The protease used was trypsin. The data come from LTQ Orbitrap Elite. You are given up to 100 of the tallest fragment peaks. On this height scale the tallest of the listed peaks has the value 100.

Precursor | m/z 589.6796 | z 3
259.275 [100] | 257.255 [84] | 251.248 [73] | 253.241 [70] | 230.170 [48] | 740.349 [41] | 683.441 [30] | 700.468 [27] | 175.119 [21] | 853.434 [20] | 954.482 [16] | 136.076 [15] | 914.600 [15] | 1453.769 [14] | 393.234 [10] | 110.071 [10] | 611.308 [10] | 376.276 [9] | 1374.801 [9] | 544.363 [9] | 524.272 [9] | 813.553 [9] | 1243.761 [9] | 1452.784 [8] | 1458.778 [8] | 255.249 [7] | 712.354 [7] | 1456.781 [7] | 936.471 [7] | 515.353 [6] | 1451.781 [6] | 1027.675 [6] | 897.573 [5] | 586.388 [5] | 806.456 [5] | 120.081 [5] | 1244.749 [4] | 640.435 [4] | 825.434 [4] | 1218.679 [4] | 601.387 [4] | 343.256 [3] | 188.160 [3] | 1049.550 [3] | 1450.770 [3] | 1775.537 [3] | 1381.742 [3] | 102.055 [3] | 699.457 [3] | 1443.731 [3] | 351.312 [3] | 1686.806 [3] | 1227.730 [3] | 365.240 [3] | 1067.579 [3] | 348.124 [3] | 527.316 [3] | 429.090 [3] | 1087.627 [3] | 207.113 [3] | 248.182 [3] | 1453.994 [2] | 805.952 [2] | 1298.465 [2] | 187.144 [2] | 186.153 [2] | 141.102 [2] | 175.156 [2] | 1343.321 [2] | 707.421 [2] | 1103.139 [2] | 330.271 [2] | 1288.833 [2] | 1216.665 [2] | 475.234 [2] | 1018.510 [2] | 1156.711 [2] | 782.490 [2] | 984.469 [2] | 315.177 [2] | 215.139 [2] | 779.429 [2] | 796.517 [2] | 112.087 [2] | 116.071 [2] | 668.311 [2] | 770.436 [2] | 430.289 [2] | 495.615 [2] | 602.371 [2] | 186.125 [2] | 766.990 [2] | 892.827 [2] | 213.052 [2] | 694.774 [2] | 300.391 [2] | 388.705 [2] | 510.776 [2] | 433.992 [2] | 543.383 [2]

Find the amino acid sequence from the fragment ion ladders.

Given a precursor m/z of 589.6796 and a charge of 3+, the neutral mass equals 1766.017 Da.

The y series goes from the C-terminus, and its starting value is water plus a proton (19.018):
y1 175.119: +156.101 = R
y? 700.468: +525.349 = a gap of unknown composition
y? 813.553: +113.085 = L/I
y? 914.600: +101.047 = T
y? 1027.675: +113.075 = L/I
y? 1243.761: +216.086 = a gap that fits D + T, or E + S (order open)
y? 1374.801: +131.040 = M
Remaining mass between the last y ion and MH+: 392.22 = Y with the terminal +229.16

b series | from N-terminus | start H+ (1.007):
b1 393.234: +392.227 = Y with the terminal +229.16
b2 524.272: +131.038 = M
b3 611.308: +87.036 = S
b4 740.349: +129.041 = E
b5 853.434: +113.085 = L/I
b6 954.482: +101.048 = T

Reading, N- to C-terminus: (tmt)-YMSELTL[525.349]R (unresolved stretches are given as masses). Leu and Ile weigh the same, so both are written L.

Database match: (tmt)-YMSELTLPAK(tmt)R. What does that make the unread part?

PAK(tmt) weighs 525.348, for the gap of 525.349.
Whole peptide: calculated 1766.017 Da, measured 1766.017.

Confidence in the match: 99%
Peak identities: 175.119 y_1, 700.468 y_4, 813.553 y_5, 914.600 y_6, 1027.675 y_7, 1243.761 y_9, 1374.801 y_10, 393.234 b_1, 524.272 b_2, 611.308 b_3, 740.349 b_4, 853.434 b_5, 954.482 b_6, 515.353 y_2-NH3, 586.388 y_3-NH3, 683.441 y_4-NH3, 897.573 y_6-NH3, 936.471 b_6-H2O, 1049.550 b_7-H2O, 365.240 a_1, 712.354 a_4, 825.434 a_5, 348.124 internal MSE, 102.055 immonium E, 112.087 immonium R-NH3, 136.076 immonium Y, 230.170 tag ion